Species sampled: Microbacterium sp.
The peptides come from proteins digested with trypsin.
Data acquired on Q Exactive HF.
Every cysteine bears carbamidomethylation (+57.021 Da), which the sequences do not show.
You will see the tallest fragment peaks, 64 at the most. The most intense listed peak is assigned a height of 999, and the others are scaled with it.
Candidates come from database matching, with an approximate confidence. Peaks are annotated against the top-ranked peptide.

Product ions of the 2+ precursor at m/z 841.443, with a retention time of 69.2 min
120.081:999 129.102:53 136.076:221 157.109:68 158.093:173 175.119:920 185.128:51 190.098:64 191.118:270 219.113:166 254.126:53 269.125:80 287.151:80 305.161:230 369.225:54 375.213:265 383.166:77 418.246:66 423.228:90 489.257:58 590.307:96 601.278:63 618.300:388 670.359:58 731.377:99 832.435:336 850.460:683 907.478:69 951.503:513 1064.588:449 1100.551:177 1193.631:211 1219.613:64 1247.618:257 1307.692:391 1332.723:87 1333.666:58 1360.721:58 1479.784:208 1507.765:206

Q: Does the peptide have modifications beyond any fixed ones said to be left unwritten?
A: No, nothing to report.

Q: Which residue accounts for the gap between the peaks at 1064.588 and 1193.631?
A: The observed gap, 129.043, agrees with the residue mass of glutamate (E), 129.043.

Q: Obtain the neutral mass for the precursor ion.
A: Take the m/z, subtract 1.00728, multiply what remains by 2, and you get 1680.871 Da.

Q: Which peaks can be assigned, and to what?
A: y1 at 175.119, y7 at 850.460, y8 at 951.503, y9 at 1064.588, y10 at 1193.631, y11 at 1307.692, b2 at 219.113, b3 at 375.213, b4 at 489.257, b5 at 618.300, b6 at 731.377, b7 at 832.435, b10 at 1100.551, b11 at 1247.618, b12 at 1360.721, b13 at 1507.765, y1-H2O at 157.109, y1-NH3 at 158.093, y2-NH3 at 305.161, y3-NH3 at 418.246, b5-NH3 at 601.278, a2 at 191.118, a5 at 590.307, a13 at 1479.784, int. PGN at 269.125, immonium F at 120.081

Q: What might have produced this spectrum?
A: AFRNEITPGNFIFR (prob. 99%)